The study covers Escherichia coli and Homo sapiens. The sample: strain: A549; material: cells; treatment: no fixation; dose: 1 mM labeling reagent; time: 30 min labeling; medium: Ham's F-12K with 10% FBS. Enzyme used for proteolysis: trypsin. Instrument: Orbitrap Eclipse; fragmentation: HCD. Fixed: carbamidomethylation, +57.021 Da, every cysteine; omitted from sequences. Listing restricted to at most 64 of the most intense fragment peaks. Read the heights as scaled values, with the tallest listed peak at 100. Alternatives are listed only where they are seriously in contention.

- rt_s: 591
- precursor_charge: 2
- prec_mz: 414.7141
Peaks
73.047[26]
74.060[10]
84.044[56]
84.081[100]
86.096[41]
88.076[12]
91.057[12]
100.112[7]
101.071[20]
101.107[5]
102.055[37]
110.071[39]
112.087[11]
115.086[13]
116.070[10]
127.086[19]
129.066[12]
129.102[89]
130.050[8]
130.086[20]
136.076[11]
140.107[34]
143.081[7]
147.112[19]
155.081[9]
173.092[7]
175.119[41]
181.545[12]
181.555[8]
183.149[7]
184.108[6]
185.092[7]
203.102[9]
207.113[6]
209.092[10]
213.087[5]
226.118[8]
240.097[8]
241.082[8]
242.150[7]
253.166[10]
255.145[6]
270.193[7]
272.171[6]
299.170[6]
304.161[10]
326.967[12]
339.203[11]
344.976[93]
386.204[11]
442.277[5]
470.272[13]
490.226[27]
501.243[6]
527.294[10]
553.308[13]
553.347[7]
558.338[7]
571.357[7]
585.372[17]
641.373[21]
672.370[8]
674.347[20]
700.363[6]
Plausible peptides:
* GPK[Propionyl]GEER (40%)
Fragment ions: y1 +R 175.119, y2 +E 304.161, y4 +GE 490.226, y5 +K[Propionyl] 674.347, y6^2 +P 386.204, b2 +GP 155.081, b3 +K[Propionyl] 339.203, a2 127.086, imm. E-H2O 84.044, imm. E 102.055, imm. R-NH3 112.087